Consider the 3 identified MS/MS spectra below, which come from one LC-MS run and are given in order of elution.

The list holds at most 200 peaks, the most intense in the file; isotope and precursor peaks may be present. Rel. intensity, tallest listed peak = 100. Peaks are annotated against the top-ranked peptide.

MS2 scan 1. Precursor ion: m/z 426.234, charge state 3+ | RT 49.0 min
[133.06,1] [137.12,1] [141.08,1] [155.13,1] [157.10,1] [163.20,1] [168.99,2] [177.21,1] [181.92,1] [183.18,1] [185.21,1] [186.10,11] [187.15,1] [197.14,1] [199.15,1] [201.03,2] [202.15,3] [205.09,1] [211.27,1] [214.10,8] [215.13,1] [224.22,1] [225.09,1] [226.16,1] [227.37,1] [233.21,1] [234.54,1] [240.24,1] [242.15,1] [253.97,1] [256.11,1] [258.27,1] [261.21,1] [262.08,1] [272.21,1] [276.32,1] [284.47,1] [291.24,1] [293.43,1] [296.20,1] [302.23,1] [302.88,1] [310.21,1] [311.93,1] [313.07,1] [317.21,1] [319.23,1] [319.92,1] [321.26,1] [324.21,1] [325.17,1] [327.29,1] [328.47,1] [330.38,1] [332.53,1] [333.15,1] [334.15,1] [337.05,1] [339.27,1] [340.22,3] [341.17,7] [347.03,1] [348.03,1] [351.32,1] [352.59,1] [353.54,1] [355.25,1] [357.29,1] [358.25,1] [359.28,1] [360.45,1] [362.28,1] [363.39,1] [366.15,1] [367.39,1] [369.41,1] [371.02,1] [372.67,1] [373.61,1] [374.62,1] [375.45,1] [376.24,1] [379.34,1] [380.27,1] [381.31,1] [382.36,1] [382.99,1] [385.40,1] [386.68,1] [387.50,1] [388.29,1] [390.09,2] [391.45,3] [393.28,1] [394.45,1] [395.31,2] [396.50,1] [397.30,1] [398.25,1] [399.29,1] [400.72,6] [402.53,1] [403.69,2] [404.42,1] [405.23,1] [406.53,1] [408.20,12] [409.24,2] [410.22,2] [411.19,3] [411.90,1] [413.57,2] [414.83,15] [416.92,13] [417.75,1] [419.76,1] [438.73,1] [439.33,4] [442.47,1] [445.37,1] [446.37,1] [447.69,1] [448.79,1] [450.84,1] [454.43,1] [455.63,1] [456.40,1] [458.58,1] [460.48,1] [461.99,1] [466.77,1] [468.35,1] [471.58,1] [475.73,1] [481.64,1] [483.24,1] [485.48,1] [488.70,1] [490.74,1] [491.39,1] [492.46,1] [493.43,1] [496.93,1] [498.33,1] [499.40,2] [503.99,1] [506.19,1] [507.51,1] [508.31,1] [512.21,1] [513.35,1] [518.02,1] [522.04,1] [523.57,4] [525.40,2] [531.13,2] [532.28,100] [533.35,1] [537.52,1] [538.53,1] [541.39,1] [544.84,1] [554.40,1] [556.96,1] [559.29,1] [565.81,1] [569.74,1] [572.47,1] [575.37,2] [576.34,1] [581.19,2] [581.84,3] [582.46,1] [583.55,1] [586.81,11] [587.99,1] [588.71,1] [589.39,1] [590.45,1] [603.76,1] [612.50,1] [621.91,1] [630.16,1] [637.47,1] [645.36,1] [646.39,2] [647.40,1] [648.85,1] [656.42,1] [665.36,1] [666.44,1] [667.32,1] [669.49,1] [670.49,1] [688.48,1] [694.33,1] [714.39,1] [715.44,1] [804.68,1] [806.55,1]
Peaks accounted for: 403.69 [y7++], 439.33 [y8++ +A], 532.28 [y9++ +W], 581.84 [y10++ +V], 214.10 [b2+ +NV], 186.10 [a2+]
Leading candidate: NVWASDIEAK[Label:13C(6)15N(2)]K[Label:13C(6)15N(2)]
Confidence in the match: 95%
Other contenders: none found
Modifications: a heavy SILAC label on K10 and a heavy SILAC label on K11; Protein match: 5-methyltetrahydropteroyltriglutamate--homocysteine methyltransferase (metE, A6QE38)

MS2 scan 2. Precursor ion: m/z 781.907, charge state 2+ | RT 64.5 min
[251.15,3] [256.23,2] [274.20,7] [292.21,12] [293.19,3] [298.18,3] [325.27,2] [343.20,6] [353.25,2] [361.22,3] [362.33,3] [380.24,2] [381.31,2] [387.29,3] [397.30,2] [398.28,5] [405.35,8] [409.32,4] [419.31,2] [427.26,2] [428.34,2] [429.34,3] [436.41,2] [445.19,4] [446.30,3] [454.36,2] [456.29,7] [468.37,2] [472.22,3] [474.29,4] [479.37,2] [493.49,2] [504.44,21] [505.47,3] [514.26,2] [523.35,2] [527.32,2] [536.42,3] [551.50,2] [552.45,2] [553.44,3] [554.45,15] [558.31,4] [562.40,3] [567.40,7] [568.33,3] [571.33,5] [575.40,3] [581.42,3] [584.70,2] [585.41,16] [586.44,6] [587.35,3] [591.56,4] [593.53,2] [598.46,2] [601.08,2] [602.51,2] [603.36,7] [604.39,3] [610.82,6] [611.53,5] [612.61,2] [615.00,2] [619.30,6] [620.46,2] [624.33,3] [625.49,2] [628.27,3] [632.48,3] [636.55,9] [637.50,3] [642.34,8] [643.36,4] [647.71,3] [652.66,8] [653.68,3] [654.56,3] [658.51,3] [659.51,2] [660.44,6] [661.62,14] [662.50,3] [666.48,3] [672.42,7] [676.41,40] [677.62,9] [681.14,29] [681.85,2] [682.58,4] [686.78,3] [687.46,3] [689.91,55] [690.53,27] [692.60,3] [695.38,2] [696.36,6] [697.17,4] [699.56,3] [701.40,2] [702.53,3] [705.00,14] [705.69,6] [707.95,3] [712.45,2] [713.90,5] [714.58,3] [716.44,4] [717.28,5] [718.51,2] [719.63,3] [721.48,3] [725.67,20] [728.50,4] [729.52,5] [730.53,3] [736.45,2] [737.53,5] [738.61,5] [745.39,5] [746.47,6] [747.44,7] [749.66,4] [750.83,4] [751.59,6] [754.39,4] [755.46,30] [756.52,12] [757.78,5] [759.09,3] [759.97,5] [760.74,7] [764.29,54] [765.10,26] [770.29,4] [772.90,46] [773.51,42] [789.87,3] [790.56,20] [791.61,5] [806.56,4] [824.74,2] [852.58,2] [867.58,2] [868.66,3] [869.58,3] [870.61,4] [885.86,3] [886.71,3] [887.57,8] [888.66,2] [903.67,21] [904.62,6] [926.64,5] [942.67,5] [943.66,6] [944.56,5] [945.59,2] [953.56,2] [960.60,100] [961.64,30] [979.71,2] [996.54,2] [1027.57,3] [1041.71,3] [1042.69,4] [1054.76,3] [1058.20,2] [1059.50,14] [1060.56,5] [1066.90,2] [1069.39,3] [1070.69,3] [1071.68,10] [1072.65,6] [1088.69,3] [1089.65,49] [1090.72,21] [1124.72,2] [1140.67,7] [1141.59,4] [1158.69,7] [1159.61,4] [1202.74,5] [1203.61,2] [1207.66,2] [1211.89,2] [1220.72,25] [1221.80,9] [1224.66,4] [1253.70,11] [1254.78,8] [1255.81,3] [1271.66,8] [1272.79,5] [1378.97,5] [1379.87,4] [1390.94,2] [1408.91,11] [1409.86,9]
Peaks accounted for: 292.21 [y2+ +HK[Label:13C(6)15N(2)]], 405.35 [y3+ +I], 504.44 [y4+ +V], 676.41 [y6+ +GD], 790.56 [y7+ +N], 903.67 [y8+ +L], 960.60 [y9+ +G], 1089.65 [y10+ +E], 1220.72 [y11+ +M], 661.62 [y12++ +T], 689.91 [y13++ +G], 725.67 [y14++ +A], 343.20 [b4+], 474.29 [b5+ +M], 603.36 [b6+ +E], 660.44 [b7+ +G], 887.57 [b9+ +LN], 1059.50 [b11+ +GD], 1158.69 [b12+ +V], 1271.66 [b13+ +I], 705.00 [b14++ +H], 1071.68 [y10-H2O+], 681.14 [y13-H2O++], 325.27 [b4-H2O+], 456.29 [b5-H2O+], 585.41 [b6-H2O+], 642.34 [b7-H2O+], 755.46 [b8-H2O+], 1253.70 [b13-H2O+], 575.40 [a6+], 772.90 [precursor-H2O++], 505.47 [y4+ 13C], 586.44 [b6-H2O+ 13C], 604.39 [b6+ 13C], 643.36 [b7-H2O+ 13C], 756.52 [b8-H2O+ 13C], 791.61 [y7+ 13C], 888.66 [b9+ 13C], 904.62 [y8+ 13C], 961.64 [y9+ 13C], 1060.56 [b11+ 13C], 1090.72 [y10+ 13C], 1159.61 [b12+ 13C], 1221.80 [y11+ 13C], 1254.78 [b13-H2O+ 13C], 1272.79 [b13+ 13C]
Leading candidate: LAGTMEGLNGDVIHK[Label:13C(6)15N(2)]
Confidence in the match: 99%
Other contenders: none found
Modifications: a heavy SILAC label on K15; Protein match: S-ribosylhomocysteine lyase (luxS, A6QIX8)

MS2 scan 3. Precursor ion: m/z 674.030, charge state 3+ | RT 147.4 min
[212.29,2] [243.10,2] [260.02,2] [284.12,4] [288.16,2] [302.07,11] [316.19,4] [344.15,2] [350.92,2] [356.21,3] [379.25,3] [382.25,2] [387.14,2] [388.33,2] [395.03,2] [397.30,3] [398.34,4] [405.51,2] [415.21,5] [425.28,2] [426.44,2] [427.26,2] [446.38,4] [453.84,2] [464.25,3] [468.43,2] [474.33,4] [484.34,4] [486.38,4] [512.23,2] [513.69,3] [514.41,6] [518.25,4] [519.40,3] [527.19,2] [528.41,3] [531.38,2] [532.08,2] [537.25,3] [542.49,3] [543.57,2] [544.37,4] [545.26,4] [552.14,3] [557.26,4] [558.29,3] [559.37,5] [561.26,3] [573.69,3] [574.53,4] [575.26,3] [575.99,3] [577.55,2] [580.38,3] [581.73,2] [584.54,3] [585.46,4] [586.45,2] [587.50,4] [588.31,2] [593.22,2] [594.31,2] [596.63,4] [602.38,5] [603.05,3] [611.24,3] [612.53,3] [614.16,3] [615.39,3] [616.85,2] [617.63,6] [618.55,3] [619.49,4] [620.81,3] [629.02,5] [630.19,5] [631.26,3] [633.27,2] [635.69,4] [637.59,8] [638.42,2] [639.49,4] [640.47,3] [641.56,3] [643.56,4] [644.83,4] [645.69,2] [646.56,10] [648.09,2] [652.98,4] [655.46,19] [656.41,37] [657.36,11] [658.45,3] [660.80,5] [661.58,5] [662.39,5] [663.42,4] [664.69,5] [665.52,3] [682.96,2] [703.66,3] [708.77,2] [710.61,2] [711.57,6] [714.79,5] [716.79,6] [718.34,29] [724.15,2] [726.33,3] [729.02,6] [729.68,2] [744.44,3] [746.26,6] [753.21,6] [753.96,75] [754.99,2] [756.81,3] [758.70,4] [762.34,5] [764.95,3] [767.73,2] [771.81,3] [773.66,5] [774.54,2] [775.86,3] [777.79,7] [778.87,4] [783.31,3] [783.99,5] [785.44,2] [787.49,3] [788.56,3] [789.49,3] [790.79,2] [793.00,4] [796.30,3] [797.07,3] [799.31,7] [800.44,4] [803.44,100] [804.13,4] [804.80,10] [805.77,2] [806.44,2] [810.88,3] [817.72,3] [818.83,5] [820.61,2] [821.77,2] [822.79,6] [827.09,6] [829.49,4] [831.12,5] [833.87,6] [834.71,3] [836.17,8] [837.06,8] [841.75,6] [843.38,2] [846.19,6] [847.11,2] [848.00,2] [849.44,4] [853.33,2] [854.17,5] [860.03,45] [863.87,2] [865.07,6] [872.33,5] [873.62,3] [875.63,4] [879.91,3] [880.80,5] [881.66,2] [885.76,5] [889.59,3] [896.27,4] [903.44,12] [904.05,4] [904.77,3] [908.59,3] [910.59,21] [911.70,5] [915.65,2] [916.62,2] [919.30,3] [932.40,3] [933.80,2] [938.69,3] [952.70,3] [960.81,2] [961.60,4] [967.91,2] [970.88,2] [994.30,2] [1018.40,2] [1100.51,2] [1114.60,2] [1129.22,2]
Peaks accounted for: 718.34 [y13++], 753.96 [y14++ +A], 803.44 [y15++ +V], 860.03 [y16++ +I], 302.07 [b3+ +DGE], 415.21 [b4+ +I], 656.41 [b7+ +VAA], 657.36 [b7+ 13C]
Leading candidate: DGEIVAAPVLALSLSFDHR[Label:13C(6)15N(4)]
Confidence in the match: 99%
Other contenders: none found
Modifications: a heavy SILAC label on R19

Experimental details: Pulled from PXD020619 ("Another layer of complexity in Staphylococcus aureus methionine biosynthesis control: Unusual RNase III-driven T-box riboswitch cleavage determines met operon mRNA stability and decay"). Species: Staphylococcus aureus subsp. aureus str. Newman. Digest: trypsin. Fragment ions were generated by CID. MS2 resolution: low (0.5 m/z tolerance).